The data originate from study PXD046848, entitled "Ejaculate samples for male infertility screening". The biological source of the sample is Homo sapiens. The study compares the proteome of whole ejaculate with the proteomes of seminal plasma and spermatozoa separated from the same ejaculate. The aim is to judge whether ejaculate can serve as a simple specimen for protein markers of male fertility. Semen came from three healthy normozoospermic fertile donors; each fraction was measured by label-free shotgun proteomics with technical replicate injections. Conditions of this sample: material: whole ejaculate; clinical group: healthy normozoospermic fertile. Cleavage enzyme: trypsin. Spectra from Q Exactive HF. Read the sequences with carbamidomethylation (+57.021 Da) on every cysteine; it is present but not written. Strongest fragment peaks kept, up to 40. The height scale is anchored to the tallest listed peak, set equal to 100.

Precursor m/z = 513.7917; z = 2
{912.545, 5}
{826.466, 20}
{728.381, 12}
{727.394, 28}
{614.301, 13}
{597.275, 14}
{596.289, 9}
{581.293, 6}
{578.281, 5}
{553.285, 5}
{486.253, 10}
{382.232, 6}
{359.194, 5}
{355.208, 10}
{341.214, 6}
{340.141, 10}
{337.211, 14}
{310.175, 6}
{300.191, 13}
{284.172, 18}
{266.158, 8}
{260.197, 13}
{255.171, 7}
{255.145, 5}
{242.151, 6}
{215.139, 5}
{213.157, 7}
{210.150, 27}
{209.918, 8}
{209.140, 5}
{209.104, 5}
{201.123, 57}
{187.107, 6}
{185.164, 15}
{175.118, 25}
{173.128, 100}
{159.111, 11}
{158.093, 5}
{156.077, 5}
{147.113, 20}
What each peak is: y1 147.113; y2 284.172; y3 355.208; y4 486.253; y5 614.301; y6 727.394; y7 826.466; b2 201.123; b3 300.191; y5-NH3 597.275; a2 173.128; AH internal 209.104; IQ internal 242.151; MAH internal 340.141
Ranked matches:
1. SLVIQMAHK (almost certain)
Calculated monoisotopic mass: 1025.5692 Da
Error: -0.3 ppm
Explained intensity: 58%
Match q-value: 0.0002
Protein match: A-kinase anchor protein 4 (AKAP4, Q5JQC9)
Position in protein: 226-234
Species: Homo sapiens
Termini: one end was not made by the enzyme
Stretches of unproven order: S1-L2